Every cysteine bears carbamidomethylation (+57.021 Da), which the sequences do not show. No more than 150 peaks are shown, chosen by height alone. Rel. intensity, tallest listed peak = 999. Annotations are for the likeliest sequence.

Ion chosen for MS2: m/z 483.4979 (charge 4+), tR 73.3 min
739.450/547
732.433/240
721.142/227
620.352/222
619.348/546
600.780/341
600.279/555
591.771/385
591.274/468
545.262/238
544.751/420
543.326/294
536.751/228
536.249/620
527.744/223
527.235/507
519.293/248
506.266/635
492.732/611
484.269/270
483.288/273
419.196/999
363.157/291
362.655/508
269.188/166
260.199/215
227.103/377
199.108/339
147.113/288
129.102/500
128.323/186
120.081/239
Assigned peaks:
y1 147.113
y2 260.199
y4 506.266
y5 619.348
y6 732.433
b6++ 362.655
b7++ 419.196
b8++ 492.732
b9++ 536.249
b10++ 600.279
y1-H2O 129.102
b9-H2O++ 527.235
b10-H2O++ 591.274
Imm-F 120.081
b6++ isotope 363.157
b9++ isotope 536.751
b10-H2O++ isotope 591.771
b10++ isotope 600.780
y5 isotope 620.352
Proposed peptide: REEDGHLFSQLLDMLK (99%)
PTMs: none; Chemical formula: C84H135N23O27S; Calculated monoisotopic mass: 1929.9618 Da; Intensity explained: 69%; Backbone bonds with an ion: 9 of 15; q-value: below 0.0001; From protein: RNA helicase aquarius (AQR, O60306); Protein positions: 291-306; Taxon: Homo sapiens; Stretches of unproven order: R1-H6, D13-M14

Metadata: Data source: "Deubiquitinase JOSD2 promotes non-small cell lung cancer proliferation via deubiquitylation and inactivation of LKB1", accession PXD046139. The specimen is from Homo sapiens. Recorded for this sample: material: cell lysate affinity pull-down. The protease here was trypsin. Instrument used: Q Exactive Plus. Fragmentation used: HCD.